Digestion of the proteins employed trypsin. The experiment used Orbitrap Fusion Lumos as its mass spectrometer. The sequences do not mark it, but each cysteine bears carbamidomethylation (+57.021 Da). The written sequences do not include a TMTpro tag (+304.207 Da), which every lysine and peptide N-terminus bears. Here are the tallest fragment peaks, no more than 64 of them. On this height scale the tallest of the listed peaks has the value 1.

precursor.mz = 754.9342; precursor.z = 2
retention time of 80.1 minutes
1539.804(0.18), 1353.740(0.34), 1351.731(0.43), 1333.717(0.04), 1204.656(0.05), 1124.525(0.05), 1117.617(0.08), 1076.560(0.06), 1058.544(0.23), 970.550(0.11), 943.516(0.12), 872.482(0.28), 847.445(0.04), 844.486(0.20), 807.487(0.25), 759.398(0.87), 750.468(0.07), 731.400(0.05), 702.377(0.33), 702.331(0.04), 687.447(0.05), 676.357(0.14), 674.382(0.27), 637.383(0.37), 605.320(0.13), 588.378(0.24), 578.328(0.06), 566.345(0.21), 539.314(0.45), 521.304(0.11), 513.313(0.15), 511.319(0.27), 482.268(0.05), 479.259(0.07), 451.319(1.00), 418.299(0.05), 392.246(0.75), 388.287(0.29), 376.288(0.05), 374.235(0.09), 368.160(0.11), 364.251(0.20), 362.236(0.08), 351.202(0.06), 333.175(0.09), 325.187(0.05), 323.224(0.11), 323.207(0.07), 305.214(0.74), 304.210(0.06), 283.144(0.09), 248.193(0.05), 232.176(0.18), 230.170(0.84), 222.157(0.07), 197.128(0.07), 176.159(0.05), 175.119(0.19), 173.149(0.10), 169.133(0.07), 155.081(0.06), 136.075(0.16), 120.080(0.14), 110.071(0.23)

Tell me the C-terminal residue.
Residue: lysine (K).

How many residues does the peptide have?
Residues: 8.

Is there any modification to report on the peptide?
No modifications to list.

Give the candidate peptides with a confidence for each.
- SFYGIADK | 99%

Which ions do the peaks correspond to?
451.319 -> y1; 759.398 -> b4; 392.246 -> b1; 305.214 -> whole tag; 539.314 -> b2; 637.383 -> y3; 702.377 -> b3; 872.482 -> b5; 674.382 -> a3; 511.319 -> a2; 807.487 -> y5; 1058.544 -> b7; 566.345 -> y2; 844.486 -> a5; 364.251 -> a1; 136.075 -> immonium Y; 120.080 -> immonium F; 943.516 -> b6; 970.550 -> y6; 521.304 -> b2-H2O; 368.160 -> int. FYG; 1117.617 -> y7; 750.468 -> y4; 731.400 -> a4

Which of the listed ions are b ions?
b1, b2, b3, b4, b5, b6 and b7.

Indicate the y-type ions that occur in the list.
y1, y2, y3, y4, y5, y6 and y7.

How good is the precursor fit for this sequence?
Compared with the calculated m/z (754.9339), the error amounts to +0.4 ppm.